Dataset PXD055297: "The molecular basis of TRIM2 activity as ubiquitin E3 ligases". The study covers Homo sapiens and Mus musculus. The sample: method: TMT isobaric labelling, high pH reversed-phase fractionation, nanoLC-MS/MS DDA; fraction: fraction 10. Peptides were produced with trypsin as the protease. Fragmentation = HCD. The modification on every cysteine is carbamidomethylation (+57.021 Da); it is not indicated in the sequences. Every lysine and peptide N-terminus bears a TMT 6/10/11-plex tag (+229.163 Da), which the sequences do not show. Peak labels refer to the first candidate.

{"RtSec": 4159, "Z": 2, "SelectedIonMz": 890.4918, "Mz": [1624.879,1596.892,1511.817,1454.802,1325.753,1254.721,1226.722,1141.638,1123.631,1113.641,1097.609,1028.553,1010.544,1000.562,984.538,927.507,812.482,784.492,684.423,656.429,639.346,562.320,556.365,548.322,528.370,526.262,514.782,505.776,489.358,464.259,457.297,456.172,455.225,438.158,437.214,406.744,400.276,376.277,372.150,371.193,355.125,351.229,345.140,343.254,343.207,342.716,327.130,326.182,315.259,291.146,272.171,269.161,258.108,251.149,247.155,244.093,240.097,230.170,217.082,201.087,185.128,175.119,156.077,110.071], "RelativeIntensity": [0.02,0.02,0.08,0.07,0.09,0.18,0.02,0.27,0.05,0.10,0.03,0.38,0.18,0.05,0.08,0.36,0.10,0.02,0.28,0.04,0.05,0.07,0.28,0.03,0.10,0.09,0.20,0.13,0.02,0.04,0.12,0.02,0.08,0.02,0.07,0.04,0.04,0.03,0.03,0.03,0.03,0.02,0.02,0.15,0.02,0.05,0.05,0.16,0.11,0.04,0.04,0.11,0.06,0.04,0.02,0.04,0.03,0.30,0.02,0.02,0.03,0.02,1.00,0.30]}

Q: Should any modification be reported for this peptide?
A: No reportable modification.

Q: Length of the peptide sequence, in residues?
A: Number of residues: 15.

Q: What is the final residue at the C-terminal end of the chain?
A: H, histidine.

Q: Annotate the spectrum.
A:
- 156.08: y1
- 269.16: y2
- 326.18: y3
- 455.23: y4
- 526.26: y5
- 639.35: y6
- 343.25: b1
- 400.28: b2
- 457.30: b3
- 556.37: b4
- 684.42: b5
- 812.48: b6
- 927.51: b7
- 1028.55: b8
- 1141.64: b9
- 1254.72: b10
- 1325.75: b11
- 1454.80: b12
- 1511.82: b13
- 251.15: y2-H2O
- 437.21: y4-H2O
- 1010.54: b8-H2O
- 1123.63: b9-H2O
- 315.26: a1
- 528.37: a4
- 656.43: a5
- 784.49: a6
- 1000.56: a8
- 1113.64: a9
- 1226.72: a10
- 185.13: int. LA
- 201.09: int. AE
- 217.08: int. DT
- 240.10: int. AEG-H2O
- 244.09: int. QD
- 258.11: int. AEG
- 327.13: int. QDT-H2O
- 345.14: int. QDT
- 371.19: int. LAEG
- 372.15: int. QQD
- 110.07: Imm-H
- 230.17: tag ion

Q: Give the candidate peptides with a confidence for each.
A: IGGVQQDTILAEGLH (confidence 99%)